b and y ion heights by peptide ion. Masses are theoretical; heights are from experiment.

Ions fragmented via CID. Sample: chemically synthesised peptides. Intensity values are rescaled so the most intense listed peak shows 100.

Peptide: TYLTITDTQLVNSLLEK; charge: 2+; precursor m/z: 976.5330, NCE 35
276.155 1 y2
378.202 5 b3
389.239 16 y3
458.279 1 y8 2+
479.250 9 b4
502.324 8 y4
522.308 1 y9 2+
572.832 1 y10 2+
589.356 18 y5
592.334 9 b5
630.346 1 y11 2+
693.382 5 b6
703.398 72 y6
737.412 2 y13 2+
787.935 4 y14 2+
802.467 44 y7
808.409 8 b7
844.477 16 y15 2+
909.456 9 b8
915.551 37 y8
926.009 1 y16 2+
1037.515 11 b9
1043.609 23 y9
1144.657 28 y10
1150.599 19 b10
1249.667 17 b11
1259.684 38 y11
1360.732 100 y12
1363.710 8 b12
1450.742 5 b13
1473.816 16 y13
1563.826 5 b14
1574.864 14 y14
1676.911 5 b15
1687.948 2 y15
1805.953 4 b16

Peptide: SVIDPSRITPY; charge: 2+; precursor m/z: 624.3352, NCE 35
182.081 1 y1
187.108 2 b2
279.134 69 y2
300.192 3 b3
325.187 1 y5 2+
378.206 1 b7 2+
380.182 9 y3
415.219 9 b4
417.229 8 y7 2+
434.748 1 b8 2+
474.743 1 y8 2+
485.272 3 b9 2+
493.266 1 y4
512.271 4 b5
531.285 29 y9 2+
533.798 4 b10 2+
580.819 1 y10 2+
599.304 1 b6
649.367 1 y5
736.399 1 y6
755.405 4 b7
833.452 24 y7
868.489 11 b8
948.479 16 y8
969.536 100 b9
1061.563 8 y9
1066.589 1 b10

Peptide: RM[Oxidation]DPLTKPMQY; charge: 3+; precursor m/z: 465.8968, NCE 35
182.081 28 y1
210.089 1 b3 2+
258.615 2 b4 2+
304.144 1 b2
310.140 2 y2
315.157 12 b5 2+
333.668 1 y5 2+
365.681 6 b6 2+
384.191 7 y6 2+
419.171 10 b3
429.729 2 b7 2+
440.733 1 y7 2+
441.180 1 y3
478.255 1 b8 2+
489.260 3 y8 2+
516.224 15 b4
538.233 4 y4
543.775 10 b9 2+
607.805 100 b10 2+
620.291 1 y10 2+
629.308 6 b5
666.328 3 y5
730.355 4 b6
767.376 14 y6
858.450 1 b7
880.460 1 y7